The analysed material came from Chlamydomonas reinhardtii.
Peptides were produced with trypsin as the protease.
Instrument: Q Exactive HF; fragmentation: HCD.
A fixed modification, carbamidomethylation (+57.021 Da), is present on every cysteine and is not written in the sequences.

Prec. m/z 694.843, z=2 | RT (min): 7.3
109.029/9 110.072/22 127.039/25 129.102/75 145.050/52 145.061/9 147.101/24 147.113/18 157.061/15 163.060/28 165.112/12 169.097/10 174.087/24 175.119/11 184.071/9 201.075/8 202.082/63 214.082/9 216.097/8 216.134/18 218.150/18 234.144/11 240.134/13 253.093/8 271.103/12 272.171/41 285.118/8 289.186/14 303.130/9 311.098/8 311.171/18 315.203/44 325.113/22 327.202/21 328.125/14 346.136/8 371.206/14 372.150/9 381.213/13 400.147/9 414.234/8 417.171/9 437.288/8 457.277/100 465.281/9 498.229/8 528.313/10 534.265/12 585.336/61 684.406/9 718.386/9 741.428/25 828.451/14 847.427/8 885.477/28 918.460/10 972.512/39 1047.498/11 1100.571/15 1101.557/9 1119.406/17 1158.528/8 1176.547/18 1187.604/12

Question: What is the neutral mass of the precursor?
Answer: 1387.671 Da, obtained as 2 × (m/z − 1.00728).

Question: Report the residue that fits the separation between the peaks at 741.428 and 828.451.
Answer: That is a gap of 87.023, so it matches serine (S) (residue mass 87.032).

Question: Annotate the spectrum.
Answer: {"147.113": "y1", "218.150": "y2", "289.186": "y3", "457.277": "y5", "528.313": "y6", "585.336": "y7", "684.406": "y8", "741.428": "y9", "828.451": "y10", "885.477": "y11", "972.512": "y12", "1100.571": "y14", "1187.604": "y15", "202.082": "b2", "346.136": "b4", "417.171": "b5", "129.102": "y1-H2O", "184.071": "b2-H2O", "271.103": "b3-H2O", "328.125": "b4-H2O", "400.147": "b5-NH3", "174.087": "a2", "145.061": "int(SG)", "169.097": "int(AP)", "216.097": "int(SGA)", "240.134": "int(APA)", "303.130": "int(SSGA)", "311.171": "int(APAA)"}

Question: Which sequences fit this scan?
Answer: NSSGASGSGVGAPAAAK
How sure: 99%

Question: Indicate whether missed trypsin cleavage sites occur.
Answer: It has none.

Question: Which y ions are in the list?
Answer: y1, y2, y3, y5, y6, y7, y8, y9, y10, y11, y12, y14 and y15.

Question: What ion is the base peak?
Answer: The identity of the m/z 457.277 peak is y5: the last 5 residues (PAAAK), charge 1+.